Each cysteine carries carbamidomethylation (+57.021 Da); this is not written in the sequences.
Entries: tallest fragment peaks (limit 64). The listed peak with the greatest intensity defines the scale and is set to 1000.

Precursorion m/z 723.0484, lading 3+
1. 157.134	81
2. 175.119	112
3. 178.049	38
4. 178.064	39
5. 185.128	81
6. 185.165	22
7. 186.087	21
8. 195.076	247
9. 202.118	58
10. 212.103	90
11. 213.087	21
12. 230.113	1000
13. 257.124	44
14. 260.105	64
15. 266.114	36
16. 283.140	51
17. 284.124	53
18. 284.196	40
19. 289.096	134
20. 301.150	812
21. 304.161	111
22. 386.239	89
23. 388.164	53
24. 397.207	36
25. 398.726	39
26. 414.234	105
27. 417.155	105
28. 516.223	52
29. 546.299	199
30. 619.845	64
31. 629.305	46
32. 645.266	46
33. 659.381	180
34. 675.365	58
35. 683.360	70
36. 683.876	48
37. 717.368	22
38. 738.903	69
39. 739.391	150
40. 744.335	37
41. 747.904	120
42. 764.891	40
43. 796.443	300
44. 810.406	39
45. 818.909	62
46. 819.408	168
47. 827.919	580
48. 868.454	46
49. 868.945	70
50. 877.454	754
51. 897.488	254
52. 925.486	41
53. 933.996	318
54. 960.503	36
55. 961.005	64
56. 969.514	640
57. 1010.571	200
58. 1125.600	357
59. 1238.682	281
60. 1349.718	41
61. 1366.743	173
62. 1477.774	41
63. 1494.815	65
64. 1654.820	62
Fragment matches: {"175.119": "y1", "304.161": "y2", "546.299": "y3", "659.381": "y4", "796.443": "y5", "398.726": "y5²⁺", "897.488": "y6", "1010.571": "y7", "1125.600": "y8", "1238.682": "y9", "619.845": "y9²⁺", "1366.743": "y10", "683.876": "y10²⁺", "747.904": "y11²⁺", "1654.820": "y12", "827.919": "y12²⁺", "877.454": "y13²⁺", "933.996": "y14²⁺", "969.514": "y15²⁺", "230.113": "b2", "301.150": "b3", "414.234": "b4", "1349.718": "y10-NH3", "675.365": "y10-NH3²⁺", "1477.774": "y11-NH3", "738.903": "y11-H2O²⁺", "739.391": "y11-NH3²⁺", "818.909": "y12-H2O²⁺", "819.408": "y12-NH3²⁺", "868.454": "y13-H2O²⁺", "868.945": "y13-NH3²⁺", "925.486": "y14-NH3²⁺", "960.503": "y15-H2O²⁺", "961.005": "y15-NH3²⁺", "212.103": "b2-H2O", "213.087": "b2-NH3", "283.140": "b3-H2O", "284.124": "b3-NH3", "397.207": "b4-NH3", "202.118": "a2", "386.239": "a4", "717.368": "parent-NH3³⁺", "157.134": "AI-CO internal", "185.128": "AI internal", "257.124": "QQ internal", "260.105": "VC internal", "284.196": "AIV internal", "289.096": "CQ internal", "388.164": "VCQ internal", "417.155": "CQQ internal", "516.223": "VCQQ internal"}
Candidates, best first: {"TQAIVCQQLDLTHLK(+114.04)ER": "99%"}
Mods: a diglycine remnant of ubiquitin on K15
Cleavages seen: 15 of 16
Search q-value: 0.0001
Residues whose order the peaks leave open: T1-Q2

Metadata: The sample analysed here came from Mus musculus. Sample details: material: macrophages; treatment: interleukin-4; extract: K-ε-GG ubiquitin remnant peptide enrichment. Protease: trypsin. Spectra were acquired by HCD fragmentation; the instrument was Q Exactive.